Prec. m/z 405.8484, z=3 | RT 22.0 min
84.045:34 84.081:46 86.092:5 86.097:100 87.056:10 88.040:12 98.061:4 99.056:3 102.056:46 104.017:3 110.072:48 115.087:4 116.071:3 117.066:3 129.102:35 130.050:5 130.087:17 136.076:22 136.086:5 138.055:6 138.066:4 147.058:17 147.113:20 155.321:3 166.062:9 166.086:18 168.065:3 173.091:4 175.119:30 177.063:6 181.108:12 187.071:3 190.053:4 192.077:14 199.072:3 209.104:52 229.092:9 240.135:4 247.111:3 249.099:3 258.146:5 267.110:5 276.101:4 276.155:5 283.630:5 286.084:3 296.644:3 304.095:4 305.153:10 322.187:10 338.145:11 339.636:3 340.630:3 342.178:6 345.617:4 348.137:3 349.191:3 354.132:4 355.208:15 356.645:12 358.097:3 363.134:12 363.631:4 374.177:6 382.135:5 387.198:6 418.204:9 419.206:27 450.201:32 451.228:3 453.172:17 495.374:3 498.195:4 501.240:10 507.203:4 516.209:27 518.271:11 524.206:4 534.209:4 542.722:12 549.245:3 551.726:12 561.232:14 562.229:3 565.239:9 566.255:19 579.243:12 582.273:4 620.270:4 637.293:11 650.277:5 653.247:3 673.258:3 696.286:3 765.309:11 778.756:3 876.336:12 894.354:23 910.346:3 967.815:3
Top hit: LAHEDAEC[+71.0371]EK, probability 0.90
Molecular formula: C49H78N14O20S
Calculated mass: 1214.5238 Da
Mass error: -0.3 ppm
Intensity explained: 55%
Protein match: ATP-binding cassette sub-family F member 2 (Abcf2, Q99LE6)
Position in protein: 184-193
Neutral mass: 1214.523 Da
Order not shown by the fragments: none
Assigned peaks:
84.045: E-H2O immonium
84.081: K-NH3 immonium
86.097: L/I immonium
88.040: D immonium
102.056: E immonium
110.072: H immonium
129.102: y1-H2O
130.087: y1-NH3
147.113: y1
258.146: y2-H2O
276.155: y2
283.630: b5^2
322.187: b3
338.145: int(AHE)
382.135: int(HED)
450.201: y3
451.228: b4
453.172: int(AHED)
507.203: y8-H2O^2
516.209: y8^2
542.722: y9-H2O^2
551.726: y9^2
561.232: y4-H2O
566.255: b5
579.243: y4
637.293: b6
650.277: y5
765.309: y6
876.336: y7-H2O
894.354: y7

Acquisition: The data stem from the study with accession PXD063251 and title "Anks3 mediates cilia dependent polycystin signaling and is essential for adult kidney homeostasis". The sample comes from Mus musculus. Experimental condition: strain: Pkd1 flox/flox; Pax8rtTA; TetOCre; material: primary kidney cell culture; extract: anti-Anks3 immunoprecipitate, 75 kDa gel band. The proteins had been digested by trypsin. Mass spectrometer used: Q Exactive Plus.